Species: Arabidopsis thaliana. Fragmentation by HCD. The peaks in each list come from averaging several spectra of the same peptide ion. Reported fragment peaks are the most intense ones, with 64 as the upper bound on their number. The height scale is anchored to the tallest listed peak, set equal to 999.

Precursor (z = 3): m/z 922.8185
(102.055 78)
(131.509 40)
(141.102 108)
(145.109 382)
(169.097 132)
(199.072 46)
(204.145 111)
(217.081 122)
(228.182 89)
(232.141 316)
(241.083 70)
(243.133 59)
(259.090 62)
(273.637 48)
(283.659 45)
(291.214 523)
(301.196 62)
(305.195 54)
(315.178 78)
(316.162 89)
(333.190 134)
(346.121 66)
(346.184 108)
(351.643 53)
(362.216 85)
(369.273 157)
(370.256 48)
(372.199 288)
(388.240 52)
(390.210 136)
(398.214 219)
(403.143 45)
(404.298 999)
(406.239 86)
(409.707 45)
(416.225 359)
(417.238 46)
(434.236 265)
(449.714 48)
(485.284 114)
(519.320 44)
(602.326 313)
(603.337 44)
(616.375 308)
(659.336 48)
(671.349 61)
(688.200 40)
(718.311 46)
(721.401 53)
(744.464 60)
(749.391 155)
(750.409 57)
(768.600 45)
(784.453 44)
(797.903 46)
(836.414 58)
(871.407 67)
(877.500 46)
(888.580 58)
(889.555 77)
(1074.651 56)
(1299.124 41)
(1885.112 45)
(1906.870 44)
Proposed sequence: [iTRAQ4plex]-STTPAFSEEGVLEAEADK[iTRAQ4plex]PDIK[iTRAQ4plex]
Certainty: secure, 99%
Calculated monoisotopic mass: 2765.4336 Da; Matched intensity: 71%; From protein: Alpha-amylase 3, chloroplastic (AMY3, Q94A41); Taxon: Arabidopsis thaliana; Order not fixed by the main ion series: P4-A5, E8-E15, A16-D17
Explained peaks:
- 291.214: y1
- 404.298: y2
- 519.320: y3
- 616.375: y4
- 888.580: y5
- 1074.651: y7
- 232.141: b1
- 333.190: b2
- 434.236: b3
- 602.326: b5
- 749.391: b6
- 836.414: b7
- 750.409: y11-NH3^2+
- 315.178: b2-H2O
- 416.225: b3-H2O
- 204.145: a1
- 305.195: a2
- 406.239: a3
- 721.401: a6
- 141.102: int(PA-CO)
- 169.097: int(PA)
- 199.072: int(SE-H2O)
- 217.081: int(SE)
- 241.083: int(EE-H2O)
- 243.133: int(LE)
- 259.090: int(EE)
- 316.162: int(PAF)
- 346.121: int(SEE)
- 370.256: int(K[iTRAQ4plex]P)
- 403.143: int(SEEG)
- 485.284: int(DK[iTRAQ4plex]P)
- 102.055: imm E
- 145.109: whole tag
- 603.337: b5 13C